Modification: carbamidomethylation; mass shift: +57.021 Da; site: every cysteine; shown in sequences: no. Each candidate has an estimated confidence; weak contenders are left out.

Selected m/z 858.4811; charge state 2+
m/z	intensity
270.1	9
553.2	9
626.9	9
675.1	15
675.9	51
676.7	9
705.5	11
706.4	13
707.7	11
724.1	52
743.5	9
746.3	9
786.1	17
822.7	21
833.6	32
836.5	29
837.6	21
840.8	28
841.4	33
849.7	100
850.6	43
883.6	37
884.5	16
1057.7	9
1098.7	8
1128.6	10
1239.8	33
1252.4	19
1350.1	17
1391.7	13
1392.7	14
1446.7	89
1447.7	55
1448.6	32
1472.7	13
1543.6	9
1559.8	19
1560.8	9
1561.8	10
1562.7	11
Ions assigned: 883.6: y_8, 1098.7: y_10 +SQ, 1252.4: y_12 +PG, 626.9: y_12^2+, 1446.7: y_14 +PP, 724.1: y_14^2+, 1559.8: y_15 +I, 270.1: b_2 +RI, 705.5: b_7, 833.6: b_8 +Q, 1239.8: b_12, 849.7: precursor-H2O^2+, 884.5: y_8 M+1, 1447.7: y_14 M+1, 1560.8: y_15 M+1
Interpretation: RIPPPGSQPPVLNTSR
Confidence: very high
Modified residues: none; Elemental formula: C75H126N24O22; Calculated mass: 1714.9479 Da; Backbone bonds with an ion: 7 of 15; Residues the ladder does not order: P5-G6, P9-L12, N13-R16

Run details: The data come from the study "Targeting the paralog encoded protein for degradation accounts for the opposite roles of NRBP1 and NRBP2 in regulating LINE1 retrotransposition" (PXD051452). Organism of origin: Homo sapiens. Experimental condition: strain: MCF-7; material: cells; extract: immunoprecipitate, in-gel trypsin digest. Digested with trypsin. MS2 resolution: low (0.5 m/z tolerance).